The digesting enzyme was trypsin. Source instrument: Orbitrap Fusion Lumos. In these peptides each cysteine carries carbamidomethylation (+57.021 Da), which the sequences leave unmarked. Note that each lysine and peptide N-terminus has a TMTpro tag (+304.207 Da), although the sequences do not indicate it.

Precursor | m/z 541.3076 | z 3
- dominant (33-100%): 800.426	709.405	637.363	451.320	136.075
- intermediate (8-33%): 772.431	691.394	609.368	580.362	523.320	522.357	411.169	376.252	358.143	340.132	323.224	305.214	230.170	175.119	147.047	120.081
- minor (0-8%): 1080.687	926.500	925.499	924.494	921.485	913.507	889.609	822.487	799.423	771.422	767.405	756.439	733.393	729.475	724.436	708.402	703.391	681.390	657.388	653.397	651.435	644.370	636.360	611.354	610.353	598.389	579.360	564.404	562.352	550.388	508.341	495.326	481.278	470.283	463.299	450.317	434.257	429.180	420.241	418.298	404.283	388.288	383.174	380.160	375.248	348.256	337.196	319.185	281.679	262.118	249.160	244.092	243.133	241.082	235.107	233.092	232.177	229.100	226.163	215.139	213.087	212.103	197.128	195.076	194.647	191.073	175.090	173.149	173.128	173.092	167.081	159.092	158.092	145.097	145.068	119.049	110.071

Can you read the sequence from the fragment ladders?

Converting the precursor at m/z 541.3076 (3+) to neutral mass gives 1620.901 Da.

y series, read from the C-terminus, starting from water plus a proton (19.018):
y1 451.320: +432.302 = K(+304.21)
y2 580.362: +129.042 = E
y3 709.405: +129.043 = E
y4 822.487: +113.082 = L/I
Step from the final y ion to the whole peptide (MH+): 799.42 = an unresolved gap

Here is the b series, read from the N-terminus and starting from a proton (1.007):
b1 376.252: +375.245 = A with the terminal +304.21
b2 523.320: +147.068 = F
b3 637.363: +114.043 = N
b4 800.426: +163.063 = Y
b5 913.507: +113.081 = L/I
From the end of the b ladder to the whole peptide (MH+, less water): 690.39 = an unresolved gap

It matches AFNYIEEK, which is 1620.901 Da by calculation. The ladders do not distinguish L from I.

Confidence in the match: 0.99
Peak identities: {"120.081": "imm(F)", "136.075": "imm(Y)", "215.139": "internal IE-28", "226.163": "y1^2", "243.133": "internal IE", "262.118": "internal FN", "281.679": "y2-18^2", "305.214": "whole tag", "348.256": "a1", "376.252": "b1", "451.320": "y1", "495.326": "a2", "523.320": "b2", "562.352": "y2-18", "580.362": "y2", "609.368": "a3", "637.363": "b3", "691.394": "y3-18", "709.405": "y3", "772.431": "a4", "800.426": "b4", "822.487": "y4", "913.507": "b5"}